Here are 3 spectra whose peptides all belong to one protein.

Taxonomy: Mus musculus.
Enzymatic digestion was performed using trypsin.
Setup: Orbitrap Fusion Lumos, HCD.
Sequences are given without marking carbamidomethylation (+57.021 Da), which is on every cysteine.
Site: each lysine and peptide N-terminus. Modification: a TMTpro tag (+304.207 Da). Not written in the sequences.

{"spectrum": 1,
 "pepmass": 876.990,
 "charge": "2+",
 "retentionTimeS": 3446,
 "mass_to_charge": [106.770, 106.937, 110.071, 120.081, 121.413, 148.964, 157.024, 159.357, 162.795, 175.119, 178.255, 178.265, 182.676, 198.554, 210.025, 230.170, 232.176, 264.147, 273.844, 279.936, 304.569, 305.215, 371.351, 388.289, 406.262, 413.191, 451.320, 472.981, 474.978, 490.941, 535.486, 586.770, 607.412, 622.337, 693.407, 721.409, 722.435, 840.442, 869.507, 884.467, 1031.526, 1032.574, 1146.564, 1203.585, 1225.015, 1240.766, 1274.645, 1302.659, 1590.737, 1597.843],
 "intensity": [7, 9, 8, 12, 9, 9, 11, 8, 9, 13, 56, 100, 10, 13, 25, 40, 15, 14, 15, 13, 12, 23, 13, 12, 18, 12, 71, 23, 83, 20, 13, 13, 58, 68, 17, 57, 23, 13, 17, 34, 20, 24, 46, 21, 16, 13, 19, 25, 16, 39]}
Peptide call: TSEVYFDGVK, 0.99
Marked peaks: 120.081 is F immonium, 305.215 is tag ion, 406.262 is b1+, 451.320 is y1+, 607.412 is y3+, 622.337 is b3+, 693.407 is a4+, 721.409 is b4+, 722.435 is y4+, 869.507 is y5+, 884.467 is b5+, 1031.526 is b6+, 1032.574 is y6+, 1146.564 is b7+, 1203.585 is b8+, 1302.659 is b9+

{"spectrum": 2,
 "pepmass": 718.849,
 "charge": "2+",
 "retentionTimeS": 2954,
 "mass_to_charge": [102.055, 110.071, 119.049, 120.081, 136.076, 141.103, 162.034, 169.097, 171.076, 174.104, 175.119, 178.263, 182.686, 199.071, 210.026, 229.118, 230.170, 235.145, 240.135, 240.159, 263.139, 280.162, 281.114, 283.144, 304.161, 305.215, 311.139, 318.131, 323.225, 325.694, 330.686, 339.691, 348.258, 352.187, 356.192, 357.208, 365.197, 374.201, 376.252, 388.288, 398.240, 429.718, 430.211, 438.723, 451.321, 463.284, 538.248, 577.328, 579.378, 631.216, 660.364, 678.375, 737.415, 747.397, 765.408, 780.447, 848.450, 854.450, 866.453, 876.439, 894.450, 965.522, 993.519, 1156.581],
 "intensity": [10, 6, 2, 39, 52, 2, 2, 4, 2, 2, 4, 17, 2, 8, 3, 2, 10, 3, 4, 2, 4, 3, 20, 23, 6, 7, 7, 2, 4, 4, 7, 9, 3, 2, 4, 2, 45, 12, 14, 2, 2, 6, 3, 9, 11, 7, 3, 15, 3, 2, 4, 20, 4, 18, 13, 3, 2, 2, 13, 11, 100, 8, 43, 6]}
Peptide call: ASNTSEVYFD, 0.99
Marked peaks: 102.055 is E immonium, 120.081 is F immonium, 136.076 is Y immonium, 229.118 is internal-EV, 235.145 is internal-VY-CO, 263.139 is internal-VY, 281.114 is y2+, 283.144 is internal-YF-CO, 305.215 is tag ion, 311.139 is internal-YF, 318.131 is internal-TSE, 348.258 is a1+, 376.252 is b1+, 463.284 is b2+, 577.328 is b3+, 660.364 is b4-H2O+, 678.375 is b4+, 737.415 is a5+, 747.397 is b5-H2O+, 765.408 is b5+, 866.453 is a6+, 876.439 is b6-H2O+, 894.450 is b6+, 965.522 is a7+, 993.519 is b7+, 1156.581 is b8+

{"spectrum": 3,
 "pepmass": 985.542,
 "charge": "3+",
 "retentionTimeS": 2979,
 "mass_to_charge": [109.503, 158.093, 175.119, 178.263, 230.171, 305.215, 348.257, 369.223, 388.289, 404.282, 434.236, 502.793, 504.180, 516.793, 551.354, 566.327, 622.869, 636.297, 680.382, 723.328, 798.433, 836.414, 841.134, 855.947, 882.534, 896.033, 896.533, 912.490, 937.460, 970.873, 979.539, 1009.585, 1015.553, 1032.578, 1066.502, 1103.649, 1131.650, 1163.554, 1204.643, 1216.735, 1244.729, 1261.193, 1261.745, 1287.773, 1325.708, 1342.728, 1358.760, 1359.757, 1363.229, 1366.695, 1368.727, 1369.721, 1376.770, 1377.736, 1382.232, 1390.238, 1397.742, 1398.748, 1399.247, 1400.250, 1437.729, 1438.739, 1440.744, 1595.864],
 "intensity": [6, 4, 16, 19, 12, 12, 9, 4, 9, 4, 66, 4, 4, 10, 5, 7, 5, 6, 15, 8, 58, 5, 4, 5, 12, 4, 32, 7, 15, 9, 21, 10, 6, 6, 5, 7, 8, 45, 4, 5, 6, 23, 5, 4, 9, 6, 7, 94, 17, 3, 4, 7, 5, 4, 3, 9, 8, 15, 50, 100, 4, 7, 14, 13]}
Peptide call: AREATQAVLDKPETLSSDASTR, 0.99
Marked peaks: 158.093 is y1-NH3+, 175.119 is y1+, 305.215 is tag ion, 348.257 is a1+, 434.236 is y4+, 516.793 is b7++, 566.327 is b8++, 622.869 is b9++, 636.297 is y6+, 680.382 is b10++, 723.328 is y7+, 798.433 is y12++, 836.414 is y8+, 855.947 is y13++, 896.533 is b11++, 912.490 is y14++, 937.460 is y9+, 979.539 is precursor-H2O+++, 1009.585 is b13++, 1015.553 is b7-NH3+, 1032.578 is b7+, 1066.502 is y10+, 1103.649 is a8+, 1131.650 is b8+, 1163.554 is y11+, 1216.735 is a9+, 1244.729 is b9+, 1261.193 is b18++, 1342.728 is b10-NH3+, 1359.757 is b10+, 1382.232 is b21-NH3++, 1595.864 is y12+

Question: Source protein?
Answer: Very long-chain specific acyl-CoA dehydrogenase, mitochondrial (Acadvl, P50544).

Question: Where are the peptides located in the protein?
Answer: AREATQAVLDKPETLSSDASTR (42-63), ASNTSEVYFD (305-314), TSEVYFDGVK (308-317).

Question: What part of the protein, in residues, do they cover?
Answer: The protein has 656 residues and they cover 35 of them (5%).